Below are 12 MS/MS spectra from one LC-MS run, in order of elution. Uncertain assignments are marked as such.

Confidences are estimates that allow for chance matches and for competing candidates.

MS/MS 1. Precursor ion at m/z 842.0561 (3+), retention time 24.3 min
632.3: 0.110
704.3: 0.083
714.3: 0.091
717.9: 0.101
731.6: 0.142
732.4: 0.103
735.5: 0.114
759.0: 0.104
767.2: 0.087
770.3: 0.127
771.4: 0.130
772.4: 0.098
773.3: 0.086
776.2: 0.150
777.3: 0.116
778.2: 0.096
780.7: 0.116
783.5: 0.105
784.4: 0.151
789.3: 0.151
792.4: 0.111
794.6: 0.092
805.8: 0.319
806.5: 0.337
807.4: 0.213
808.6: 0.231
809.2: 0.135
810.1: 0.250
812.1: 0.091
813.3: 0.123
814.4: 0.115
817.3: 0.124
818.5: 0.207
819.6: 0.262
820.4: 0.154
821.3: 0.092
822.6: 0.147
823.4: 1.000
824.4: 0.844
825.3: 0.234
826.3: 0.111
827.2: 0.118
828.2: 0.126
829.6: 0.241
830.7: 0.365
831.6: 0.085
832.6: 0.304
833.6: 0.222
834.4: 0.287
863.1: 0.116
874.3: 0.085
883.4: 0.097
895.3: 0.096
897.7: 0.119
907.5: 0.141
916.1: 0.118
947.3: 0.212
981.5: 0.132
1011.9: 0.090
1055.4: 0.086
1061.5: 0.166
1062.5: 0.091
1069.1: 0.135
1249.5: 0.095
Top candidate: NKKENEDENSSSTNLCVEDLQK
How sure: fairly high, 90%
Organism: Homo sapiens
Explained peaks: 632.3 is y5+ | 731.6 is y6+ | 789.3 is b14++ | 834.4 is y7+ | 897.7 is b16++ | 1061.5 is y9+ | 1062.5 is y9+ M+1 | 1249.5 is y11+

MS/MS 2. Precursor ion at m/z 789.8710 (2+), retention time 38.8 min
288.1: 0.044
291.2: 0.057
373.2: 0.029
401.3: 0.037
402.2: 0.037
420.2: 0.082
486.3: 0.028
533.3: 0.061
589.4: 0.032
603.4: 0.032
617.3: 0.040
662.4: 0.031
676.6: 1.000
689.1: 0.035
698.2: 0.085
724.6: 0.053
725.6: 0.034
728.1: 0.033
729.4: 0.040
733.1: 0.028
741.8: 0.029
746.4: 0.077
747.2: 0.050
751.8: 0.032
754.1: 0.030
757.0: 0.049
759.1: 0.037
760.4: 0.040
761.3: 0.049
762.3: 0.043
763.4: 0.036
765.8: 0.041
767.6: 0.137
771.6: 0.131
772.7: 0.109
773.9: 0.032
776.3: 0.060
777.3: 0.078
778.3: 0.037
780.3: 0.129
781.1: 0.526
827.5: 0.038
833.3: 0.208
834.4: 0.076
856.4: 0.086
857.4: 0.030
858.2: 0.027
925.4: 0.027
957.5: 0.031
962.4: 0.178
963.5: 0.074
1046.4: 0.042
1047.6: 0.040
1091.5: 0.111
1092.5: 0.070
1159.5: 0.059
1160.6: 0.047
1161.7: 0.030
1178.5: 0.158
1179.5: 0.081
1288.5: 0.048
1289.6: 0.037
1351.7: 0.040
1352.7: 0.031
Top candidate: LACLSEEGNEIESGK
How sure: fairly high, 90%
Organism: Homo sapiens
Explained peaks: 288.1 is b3+ | 291.2 is y3+ | 373.2 is a4+ | 401.3 is b4+ | 420.2 is y4+ | 533.3 is y5+ | 617.3 is b6+ | 662.4 is y6+ | 698.2 is y13++ | 746.4 is b7+ | 776.3 is y7+ | 781.1 is parent-H2O++ | 833.3 is y8+ | 834.4 is y8+ M+1 | 962.4 is y9+ | 963.5 is y9+ M+1 | 1046.4 is b10+ | 1091.5 is y10+ | 1092.5 is y10+ M+1 | 1159.5 is b11+ | 1178.5 is y11+ | 1179.5 is y11+ M+1 | 1288.5 is b12+ | 1289.6 is b12+ M+1

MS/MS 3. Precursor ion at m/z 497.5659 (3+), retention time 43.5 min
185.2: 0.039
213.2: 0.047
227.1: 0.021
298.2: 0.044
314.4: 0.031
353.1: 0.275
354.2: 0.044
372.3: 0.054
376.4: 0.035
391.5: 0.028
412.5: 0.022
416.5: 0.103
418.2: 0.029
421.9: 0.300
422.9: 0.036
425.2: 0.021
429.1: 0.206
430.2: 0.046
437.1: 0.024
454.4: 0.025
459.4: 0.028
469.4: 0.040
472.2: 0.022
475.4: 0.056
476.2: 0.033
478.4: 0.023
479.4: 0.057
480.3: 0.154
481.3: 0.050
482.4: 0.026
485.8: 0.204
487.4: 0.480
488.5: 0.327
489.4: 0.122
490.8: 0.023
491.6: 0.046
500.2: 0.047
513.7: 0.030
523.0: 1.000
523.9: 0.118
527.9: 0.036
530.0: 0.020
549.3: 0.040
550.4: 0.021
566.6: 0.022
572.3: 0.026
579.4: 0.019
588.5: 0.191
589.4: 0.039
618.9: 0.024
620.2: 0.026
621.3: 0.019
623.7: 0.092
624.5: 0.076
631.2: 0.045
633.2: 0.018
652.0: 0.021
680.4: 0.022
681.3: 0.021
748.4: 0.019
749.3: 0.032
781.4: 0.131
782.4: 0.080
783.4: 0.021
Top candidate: EDAMAMVDHCLKK
How sure: fairly high, 90%
Organism: Homo sapiens
Explained peaks: 416.5 is y11+++ | 421.9 is y7++ | 429.1 is b4-H2O+ | 430.2 is b4-H2O+ M+1 | 487.4 is y8++ | 523.0 is y9++ | 588.5 is y10++ | 623.7 is y11++ | 748.4 is b7+

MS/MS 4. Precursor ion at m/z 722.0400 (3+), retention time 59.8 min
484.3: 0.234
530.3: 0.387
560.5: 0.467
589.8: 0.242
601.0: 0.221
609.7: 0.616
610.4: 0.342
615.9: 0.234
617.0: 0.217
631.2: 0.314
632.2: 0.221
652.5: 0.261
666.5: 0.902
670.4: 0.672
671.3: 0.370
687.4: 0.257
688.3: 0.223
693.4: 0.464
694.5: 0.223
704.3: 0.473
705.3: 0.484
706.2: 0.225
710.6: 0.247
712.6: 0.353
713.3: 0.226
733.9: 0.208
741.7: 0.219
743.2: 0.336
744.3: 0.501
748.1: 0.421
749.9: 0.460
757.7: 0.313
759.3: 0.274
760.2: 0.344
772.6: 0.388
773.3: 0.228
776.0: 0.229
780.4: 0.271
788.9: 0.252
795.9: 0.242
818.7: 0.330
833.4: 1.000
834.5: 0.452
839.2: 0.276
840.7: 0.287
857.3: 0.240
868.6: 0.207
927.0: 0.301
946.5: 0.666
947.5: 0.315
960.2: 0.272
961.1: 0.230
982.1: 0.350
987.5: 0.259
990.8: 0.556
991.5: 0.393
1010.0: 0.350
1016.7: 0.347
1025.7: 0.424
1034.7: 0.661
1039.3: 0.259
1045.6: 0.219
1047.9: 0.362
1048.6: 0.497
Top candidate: RKGPSFADMEVLYWTHVK
How sure: fairly high, 90%
Theoretical neutral mass: 2163.0935 Da; Matched intensity: 32%; Bonds covered: 7 of 17; Organism: Homo sapiens
Explained peaks: 484.3 is y4+ | 560.5 is b10++ | 601.0 is b11-H2O++ | 609.7 is b11++ | 666.5 is b12++ | 670.4 is y5+ | 671.3 is y5+ M+1 | 744.3 is b7+ | 748.1 is b13++ | 833.4 is y6+ | 834.5 is y6+ M+1 | 946.5 is y7+ | 947.5 is y7+ M+1 | 960.2 is b16++ | 1045.6 is y8+

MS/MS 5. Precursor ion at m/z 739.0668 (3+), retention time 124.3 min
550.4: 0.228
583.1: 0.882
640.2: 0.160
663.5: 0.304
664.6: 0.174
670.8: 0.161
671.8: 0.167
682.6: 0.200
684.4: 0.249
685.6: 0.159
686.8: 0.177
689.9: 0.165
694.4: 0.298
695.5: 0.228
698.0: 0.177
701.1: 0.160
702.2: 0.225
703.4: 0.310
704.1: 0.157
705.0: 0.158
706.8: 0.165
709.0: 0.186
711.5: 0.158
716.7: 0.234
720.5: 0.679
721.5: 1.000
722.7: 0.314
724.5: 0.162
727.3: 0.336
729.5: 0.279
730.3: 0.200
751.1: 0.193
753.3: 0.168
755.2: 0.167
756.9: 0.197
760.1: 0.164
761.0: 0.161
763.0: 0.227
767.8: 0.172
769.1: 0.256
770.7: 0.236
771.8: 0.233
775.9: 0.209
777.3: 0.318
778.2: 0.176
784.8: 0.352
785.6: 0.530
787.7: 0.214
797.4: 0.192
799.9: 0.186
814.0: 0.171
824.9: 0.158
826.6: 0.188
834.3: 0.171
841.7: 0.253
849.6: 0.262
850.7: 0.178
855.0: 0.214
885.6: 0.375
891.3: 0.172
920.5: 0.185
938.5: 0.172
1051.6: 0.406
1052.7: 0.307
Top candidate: LGFESIYKIPFADALDLFR
How sure: high, 99%
Theoretical neutral mass: 2214.1725 Da; Matched intensity: 25%; Bonds covered: 9 of 18; Organism: Homo sapiens
Explained peaks: 550.4 is y4+ | 583.1 is y10++ | 663.5 is y5+ | 664.6 is y5+ M+1 | 703.4 is y12++ | 777.3 is b14++ | 784.8 is y13++ | 841.7 is y14++ | 849.6 is y7+ | 850.7 is y7+ M+1 | 891.3 is b16++ | 938.5 is b8+ | 1051.6 is b9+ or y18++

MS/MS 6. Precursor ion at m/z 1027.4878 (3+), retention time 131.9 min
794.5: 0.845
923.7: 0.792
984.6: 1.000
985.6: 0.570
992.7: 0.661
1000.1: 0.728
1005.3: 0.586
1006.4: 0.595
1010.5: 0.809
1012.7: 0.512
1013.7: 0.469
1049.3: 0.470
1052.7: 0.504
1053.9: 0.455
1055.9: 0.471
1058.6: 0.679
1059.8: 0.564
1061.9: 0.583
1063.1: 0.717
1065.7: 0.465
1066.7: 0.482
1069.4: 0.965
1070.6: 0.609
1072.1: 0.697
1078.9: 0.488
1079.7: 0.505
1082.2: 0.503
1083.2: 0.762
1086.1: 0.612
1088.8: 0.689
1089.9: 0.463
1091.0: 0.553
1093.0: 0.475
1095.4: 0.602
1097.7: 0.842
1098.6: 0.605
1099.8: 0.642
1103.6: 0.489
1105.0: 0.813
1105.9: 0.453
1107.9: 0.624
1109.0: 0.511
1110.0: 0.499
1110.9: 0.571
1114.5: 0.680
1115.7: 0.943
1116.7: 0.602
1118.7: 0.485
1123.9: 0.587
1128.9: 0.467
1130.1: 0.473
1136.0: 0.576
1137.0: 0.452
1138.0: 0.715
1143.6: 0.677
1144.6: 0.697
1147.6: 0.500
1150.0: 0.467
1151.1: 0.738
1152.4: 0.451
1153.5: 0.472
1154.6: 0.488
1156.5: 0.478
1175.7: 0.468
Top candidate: SPEEVTELVLDNCLCVNGEIEGLNDTFK
How sure: low, 60%
Alternatives: something unlisted (low, 40%)
Explained peaks: 794.5 is y7+ | 984.6 is b9+ | 985.6 is b9+ M+1 | 992.7 is y18++ | 1049.3 is y19++ | 1097.7 is b10+

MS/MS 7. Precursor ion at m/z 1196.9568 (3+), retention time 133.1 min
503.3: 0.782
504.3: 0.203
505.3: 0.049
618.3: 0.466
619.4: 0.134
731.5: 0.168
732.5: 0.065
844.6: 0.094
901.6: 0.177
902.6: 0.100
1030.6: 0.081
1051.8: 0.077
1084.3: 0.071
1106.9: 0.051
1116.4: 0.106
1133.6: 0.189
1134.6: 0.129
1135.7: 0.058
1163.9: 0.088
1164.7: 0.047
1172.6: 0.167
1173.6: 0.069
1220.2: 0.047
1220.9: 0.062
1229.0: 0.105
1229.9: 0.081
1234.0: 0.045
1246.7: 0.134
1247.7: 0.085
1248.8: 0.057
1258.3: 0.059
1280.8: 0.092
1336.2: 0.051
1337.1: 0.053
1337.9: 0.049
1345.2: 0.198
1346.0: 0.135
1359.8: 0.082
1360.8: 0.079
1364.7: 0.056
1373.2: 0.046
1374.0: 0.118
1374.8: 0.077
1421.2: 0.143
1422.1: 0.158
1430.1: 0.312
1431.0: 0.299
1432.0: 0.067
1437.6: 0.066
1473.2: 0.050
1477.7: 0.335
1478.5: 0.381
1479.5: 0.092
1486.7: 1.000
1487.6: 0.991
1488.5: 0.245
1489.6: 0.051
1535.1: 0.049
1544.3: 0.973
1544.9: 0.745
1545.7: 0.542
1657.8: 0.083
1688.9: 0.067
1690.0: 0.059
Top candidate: TLPTLQELHLSDNLLGDAGLQLLCEGLLDPQCR
How sure: fairly high, 90%
Organism: Homo sapiens
Explained peaks: 503.3 is y4+ | 504.3 is y4+ M+1 | 618.3 is y5+ | 619.4 is y5+ M+1 | 731.5 is y6+ | 732.5 is y6+ M+1 | 844.6 is y7+ | 901.6 is y8+ | 902.6 is y8+ M+1 | 1030.6 is y9+ | 1051.8 is b20++ | 1133.6 is y10+ | 1134.6 is y10+ M+1 | 1172.6 is b22++ | 1229.0 is b23++ | 1246.7 is y11+ | 1247.7 is y11+ M+1 | 1345.2 is b25++ | 1359.8 is y12+ | 1360.8 is y12+ M+1 | 1373.2 is b26++ | 1430.1 is b27++ | 1486.7 is b28++ | 1535.1 is b29-H2O++ | 1544.3 is b29++ | 1657.8 is y15+ | 1688.9 is b15+ | 1690.0 is b15+ M+1

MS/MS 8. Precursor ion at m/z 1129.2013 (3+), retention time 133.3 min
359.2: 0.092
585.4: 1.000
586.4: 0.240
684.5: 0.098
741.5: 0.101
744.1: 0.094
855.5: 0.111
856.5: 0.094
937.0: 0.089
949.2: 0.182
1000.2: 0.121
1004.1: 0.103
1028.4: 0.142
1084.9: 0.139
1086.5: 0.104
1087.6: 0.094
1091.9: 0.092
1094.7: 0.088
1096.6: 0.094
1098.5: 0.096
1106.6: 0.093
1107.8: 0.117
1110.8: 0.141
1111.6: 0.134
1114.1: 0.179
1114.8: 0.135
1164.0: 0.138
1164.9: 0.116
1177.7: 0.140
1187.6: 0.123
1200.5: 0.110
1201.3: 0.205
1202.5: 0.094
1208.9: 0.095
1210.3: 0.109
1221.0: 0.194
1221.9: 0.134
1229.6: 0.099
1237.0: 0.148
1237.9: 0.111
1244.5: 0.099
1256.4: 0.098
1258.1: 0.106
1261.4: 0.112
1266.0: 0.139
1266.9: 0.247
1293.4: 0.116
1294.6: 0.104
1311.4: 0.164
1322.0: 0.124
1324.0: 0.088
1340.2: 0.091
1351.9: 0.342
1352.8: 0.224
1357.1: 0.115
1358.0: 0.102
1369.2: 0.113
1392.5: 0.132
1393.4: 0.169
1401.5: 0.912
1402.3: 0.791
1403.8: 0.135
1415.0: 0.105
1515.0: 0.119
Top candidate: FLVPDMMDDICQEQFLELSYLNGVPEPSR
How sure: fairly high, 90%
Organism: Homo sapiens
Explained peaks: 359.2 is y3+ | 585.4 is y5+ | 586.4 is y5+ M+1 | 684.5 is y6+ | 741.5 is y7+ | 855.5 is y8+ | 1084.9 is b18++ | 1177.7 is b10+ | 1266.0 is b21++ | 1351.9 is b23++ | 1401.5 is b24++

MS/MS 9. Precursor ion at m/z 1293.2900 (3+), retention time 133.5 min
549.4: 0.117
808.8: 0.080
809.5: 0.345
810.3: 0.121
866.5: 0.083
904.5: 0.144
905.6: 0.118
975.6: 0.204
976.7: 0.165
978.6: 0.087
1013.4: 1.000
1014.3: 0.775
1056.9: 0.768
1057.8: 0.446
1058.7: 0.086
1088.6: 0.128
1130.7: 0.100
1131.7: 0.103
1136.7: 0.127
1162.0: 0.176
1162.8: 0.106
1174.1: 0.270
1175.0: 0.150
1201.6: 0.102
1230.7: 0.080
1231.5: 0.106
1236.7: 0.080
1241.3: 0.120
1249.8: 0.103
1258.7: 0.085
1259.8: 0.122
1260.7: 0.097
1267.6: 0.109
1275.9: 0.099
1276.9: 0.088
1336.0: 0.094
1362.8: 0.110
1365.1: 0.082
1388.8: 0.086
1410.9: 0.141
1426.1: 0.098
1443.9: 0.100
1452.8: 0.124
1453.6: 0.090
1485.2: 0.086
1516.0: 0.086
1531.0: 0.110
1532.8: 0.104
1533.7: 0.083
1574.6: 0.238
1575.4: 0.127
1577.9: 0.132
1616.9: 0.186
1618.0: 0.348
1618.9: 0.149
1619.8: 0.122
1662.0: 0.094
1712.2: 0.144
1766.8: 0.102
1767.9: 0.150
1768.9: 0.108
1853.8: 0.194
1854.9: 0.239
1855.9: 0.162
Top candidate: DIEVTSSPDDSIGCLSFSPPTLPGNFLIAGSWANDVR
How sure: fairly high, 90%
Organism: Homo sapiens
Explained peaks: 904.5 is y8+ | 975.6 is y9+ | 1013.4 is y19++ | 1056.9 is y20++ | 1088.6 is y10+ | 1131.7 is b22++ | 1174.1 is y22++ | 1201.6 is y11+ | 1532.8 is b15+ | 1533.7 is b15+ M+1 | 1616.9 is y15+ | 1766.8 is b17+ | 1853.8 is b18+ | 1854.9 is b18+ M+1

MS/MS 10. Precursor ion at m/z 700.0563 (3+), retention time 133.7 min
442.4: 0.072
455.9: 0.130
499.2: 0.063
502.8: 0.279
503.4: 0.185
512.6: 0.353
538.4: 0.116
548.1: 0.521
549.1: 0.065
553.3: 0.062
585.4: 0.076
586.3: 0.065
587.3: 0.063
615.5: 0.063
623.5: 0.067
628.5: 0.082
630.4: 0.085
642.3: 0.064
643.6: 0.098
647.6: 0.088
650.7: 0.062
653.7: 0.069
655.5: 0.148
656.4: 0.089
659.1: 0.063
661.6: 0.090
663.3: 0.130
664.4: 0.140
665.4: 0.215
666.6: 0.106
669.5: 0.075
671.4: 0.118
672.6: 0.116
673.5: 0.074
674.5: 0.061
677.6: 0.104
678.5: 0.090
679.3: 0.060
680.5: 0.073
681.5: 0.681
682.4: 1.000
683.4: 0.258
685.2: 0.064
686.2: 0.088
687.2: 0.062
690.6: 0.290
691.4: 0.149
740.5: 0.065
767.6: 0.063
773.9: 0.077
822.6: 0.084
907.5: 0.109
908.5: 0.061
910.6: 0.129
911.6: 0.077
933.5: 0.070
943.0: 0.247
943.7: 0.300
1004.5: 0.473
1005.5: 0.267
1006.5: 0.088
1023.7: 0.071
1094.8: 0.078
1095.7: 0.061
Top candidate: LSVLDLVVALAPCADEAAISK
How sure: fairly high, 90%
Organism: Homo sapiens
Explained peaks: 502.8 is y10++ | 512.6 is b10++ | 538.4 is y11++ | 548.1 is b11++ | 630.4 is y13++ | 740.5 is b7+ | 907.5 is y9+ | 908.5 is y9+ M+1 | 910.6 is b9+ | 911.6 is b9+ M+1 | 1004.5 is y10+ | 1005.5 is y10+ M+1 | 1023.7 is b10+ | 1094.8 is b11+ | 1095.7 is b11+ M+1

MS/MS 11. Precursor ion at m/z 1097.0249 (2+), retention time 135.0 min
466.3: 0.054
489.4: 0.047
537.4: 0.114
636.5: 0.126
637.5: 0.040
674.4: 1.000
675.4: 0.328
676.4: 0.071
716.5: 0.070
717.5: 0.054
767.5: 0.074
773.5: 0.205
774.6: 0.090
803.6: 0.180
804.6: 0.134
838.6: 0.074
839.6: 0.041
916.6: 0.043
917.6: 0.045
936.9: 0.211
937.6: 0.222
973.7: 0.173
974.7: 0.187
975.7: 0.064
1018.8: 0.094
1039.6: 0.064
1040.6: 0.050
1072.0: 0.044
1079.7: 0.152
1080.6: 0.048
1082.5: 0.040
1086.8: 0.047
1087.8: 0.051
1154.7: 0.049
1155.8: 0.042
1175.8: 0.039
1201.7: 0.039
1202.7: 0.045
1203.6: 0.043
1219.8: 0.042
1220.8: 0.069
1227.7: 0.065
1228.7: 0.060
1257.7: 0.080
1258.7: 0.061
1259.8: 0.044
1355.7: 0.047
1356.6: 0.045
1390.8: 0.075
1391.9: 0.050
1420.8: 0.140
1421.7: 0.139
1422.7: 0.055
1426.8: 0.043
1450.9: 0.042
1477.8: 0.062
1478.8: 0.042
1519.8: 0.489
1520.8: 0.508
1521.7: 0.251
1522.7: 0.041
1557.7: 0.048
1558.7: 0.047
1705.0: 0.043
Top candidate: [-17.0265]-QAGLLAVMAQMGCYVPAEVCR
How sure: fairly high, 90%
Organism: Homo sapiens
Explained peaks: 466.3 is b5+ | 489.4 is y4-NH3+ | 537.4 is b6+ | 636.5 is b7+ | 637.5 is b7+ M+1 | 674.4 is y6+ | 675.4 is y6+ M+1 | 767.5 is b8+ | 773.5 is y7+ | 774.6 is y7+ M+1 | 838.6 is b9+ | 839.6 is b9+ M+1 | 1039.6 is y9+ | 1040.6 is y9+ M+1 | 1079.7 is b11-H2O+ | 1154.7 is b12+ | 1155.8 is b12+ M+1 | 1227.7 is y11+ | 1228.7 is y11+ M+1 | 1257.7 is b13+ | 1258.7 is b13+ M+1 | 1355.7 is y12+ | 1356.6 is y12+ M+1 | 1420.8 is b14+ | 1421.7 is b14+ M+1 | 1426.8 is y13+ | 1519.8 is b15+ | 1520.8 is b15+ M+1 | 1557.7 is y14+ | 1558.7 is y14+ M+1

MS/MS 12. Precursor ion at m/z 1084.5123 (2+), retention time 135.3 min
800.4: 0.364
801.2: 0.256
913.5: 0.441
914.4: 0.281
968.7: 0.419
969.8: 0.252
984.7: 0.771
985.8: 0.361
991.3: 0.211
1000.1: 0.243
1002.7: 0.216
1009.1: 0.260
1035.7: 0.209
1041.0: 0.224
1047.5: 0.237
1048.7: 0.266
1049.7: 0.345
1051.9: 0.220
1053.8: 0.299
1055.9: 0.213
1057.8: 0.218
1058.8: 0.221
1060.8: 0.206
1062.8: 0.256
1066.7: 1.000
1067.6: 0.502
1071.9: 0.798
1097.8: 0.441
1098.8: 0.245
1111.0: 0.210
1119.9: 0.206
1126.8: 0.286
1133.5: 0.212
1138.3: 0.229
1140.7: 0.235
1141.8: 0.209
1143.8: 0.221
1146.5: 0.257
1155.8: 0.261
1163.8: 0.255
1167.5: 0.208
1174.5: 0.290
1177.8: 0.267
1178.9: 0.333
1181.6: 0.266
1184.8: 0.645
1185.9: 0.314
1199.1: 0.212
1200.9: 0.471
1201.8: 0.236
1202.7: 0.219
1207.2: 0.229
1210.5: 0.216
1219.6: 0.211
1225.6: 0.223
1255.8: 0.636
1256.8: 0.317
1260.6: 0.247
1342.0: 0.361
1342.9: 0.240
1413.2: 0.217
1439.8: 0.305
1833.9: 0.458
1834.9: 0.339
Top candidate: [-17.0265]-QEPMLFALAICSQCSDISTK
How sure: fairly high, 90%
Organism: Homo sapiens
Explained peaks: 800.4 is b7+ | 913.5 is b8+ | 914.4 is b8+ M+1 | 968.7 is y9+ | 969.8 is y9+ M+1 | 984.7 is b9+ | 985.8 is b9+ M+1 | 1071.9 is y10+ | 1097.8 is b10+ | 1098.8 is b10+ M+1 | 1184.8 is y11+ | 1185.9 is y11+ M+1 | 1200.9 is b11+ | 1201.8 is b11+ M+1 | 1255.8 is y12+ | 1256.8 is y12+ M+1 | 1439.8 is y14+ | 1833.9 is b17+ | 1834.9 is b17+ M+1

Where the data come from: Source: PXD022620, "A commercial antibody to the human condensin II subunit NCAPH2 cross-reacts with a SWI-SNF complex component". Organism of origin: Homo sapiens. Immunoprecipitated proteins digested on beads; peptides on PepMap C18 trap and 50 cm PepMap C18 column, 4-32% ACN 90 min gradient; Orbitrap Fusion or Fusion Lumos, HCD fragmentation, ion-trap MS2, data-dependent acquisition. Sample details: extract: on-bead tryptic digest of immunoprecipitate; method: Orbitrap Fusion Lumos, 50 cm C18 column. Digest: trypsin. Fragmentation method: CID. MS2 resolution: low (0.5 m/z tolerance).